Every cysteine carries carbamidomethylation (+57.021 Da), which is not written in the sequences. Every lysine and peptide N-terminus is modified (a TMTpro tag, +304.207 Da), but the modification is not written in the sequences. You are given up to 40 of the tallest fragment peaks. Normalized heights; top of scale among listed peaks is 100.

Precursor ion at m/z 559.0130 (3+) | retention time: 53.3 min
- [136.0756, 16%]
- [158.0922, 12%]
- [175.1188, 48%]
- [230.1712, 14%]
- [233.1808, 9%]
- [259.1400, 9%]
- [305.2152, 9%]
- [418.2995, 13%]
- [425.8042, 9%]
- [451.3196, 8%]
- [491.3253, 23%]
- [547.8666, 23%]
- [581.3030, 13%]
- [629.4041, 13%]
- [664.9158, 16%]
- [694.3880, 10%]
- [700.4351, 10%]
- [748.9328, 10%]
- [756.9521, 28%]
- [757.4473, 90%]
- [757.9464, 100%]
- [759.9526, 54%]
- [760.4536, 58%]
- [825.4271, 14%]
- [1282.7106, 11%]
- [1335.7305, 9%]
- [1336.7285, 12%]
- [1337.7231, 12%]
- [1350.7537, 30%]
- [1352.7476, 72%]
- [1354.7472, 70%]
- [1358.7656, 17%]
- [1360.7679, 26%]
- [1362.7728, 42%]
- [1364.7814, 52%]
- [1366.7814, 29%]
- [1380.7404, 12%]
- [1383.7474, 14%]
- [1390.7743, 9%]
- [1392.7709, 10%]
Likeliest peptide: LKMLYAATR
Reliability: almost certain, 99%
Error: +1.4 ppm; Matched intensity: 23%; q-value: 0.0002; Protein match: Twinfilin-2 (TWF2, Q6IBS0); Residues: 97-105; Observed mass: 1674.017 Da
Assigned peaks:
175.12 → y_1
547.87 → b_4^2
491.33 → b_3^2
664.92 → b_6^2
136.08 → immonium Y
825.43 → y_7
629.40 → b_5^2
581.30 → y_5
418.30 → b_1
158.09 → y_1-NH3
700.44 → b_7^2
694.39 → y_6
425.80 → b_2^2
305.22 → tag ion
259.14 → y_2-NH3

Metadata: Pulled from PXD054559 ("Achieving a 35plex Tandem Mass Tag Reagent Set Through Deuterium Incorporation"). The sample derives from Homo sapiens. Recorded for this sample: material: cells. Proteolytic enzyme: trypsin. Fragmentation technique: HCD.